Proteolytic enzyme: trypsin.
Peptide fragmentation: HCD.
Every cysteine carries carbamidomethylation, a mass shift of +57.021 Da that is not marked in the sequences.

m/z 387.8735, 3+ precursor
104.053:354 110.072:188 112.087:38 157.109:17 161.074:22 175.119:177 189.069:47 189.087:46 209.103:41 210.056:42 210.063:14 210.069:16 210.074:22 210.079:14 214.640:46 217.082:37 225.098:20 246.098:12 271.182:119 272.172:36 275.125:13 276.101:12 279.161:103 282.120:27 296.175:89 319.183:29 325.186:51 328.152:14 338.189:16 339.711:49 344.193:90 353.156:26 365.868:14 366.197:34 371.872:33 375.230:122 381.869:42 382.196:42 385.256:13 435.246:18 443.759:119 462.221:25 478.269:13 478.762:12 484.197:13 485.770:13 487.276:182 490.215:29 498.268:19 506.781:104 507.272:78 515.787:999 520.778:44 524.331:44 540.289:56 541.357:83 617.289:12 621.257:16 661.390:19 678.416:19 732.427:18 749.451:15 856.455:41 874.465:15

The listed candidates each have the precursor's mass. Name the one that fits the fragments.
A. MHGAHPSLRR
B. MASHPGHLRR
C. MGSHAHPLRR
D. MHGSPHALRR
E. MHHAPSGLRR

C = MGSHAHPLRR. Counting the matched b and y ions gives 2 for A, 2 for B, 14 for C, 4 for D and 2 for E.

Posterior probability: 99%
Identified fragments: 515.787 is y_9++; 104.053 is imm(M); 110.072 is imm(H); 487.276 is y_8++; 175.119 is y_1; 375.230 is y_6++; 271.182 is y_4++; 443.759 is y_7++; 506.781 is y_9-H2O++; 344.193 is y_9+++; 296.175 is y_7+++; 541.357 is y_4; 507.272 is y_9-NH3++; 325.186 is y_8+++; 339.711 is y_5++; 189.069 is b_2; 524.331 is y_4-NH3; 382.196 is parent-NH3+++; 381.869 is parent-H2O+++; 209.103 is HA internal; 112.087 is imm(R-NH3); 282.120 is GSH internal; 353.156 is GSHA internal; 161.074 is a_2; 225.098 is SH internal; 661.390 is y_5-NH3; 678.416 is y_5; 435.246 is y_7-NH3++; 732.427 is y_6-NH3; 157.109 is y_1-H2O; 621.257 is b_6; 749.451 is y_6; 484.197 is b_5; 478.269 is y_8-H2O++; 478.762 is y_8-NH3++; 276.101 is b_3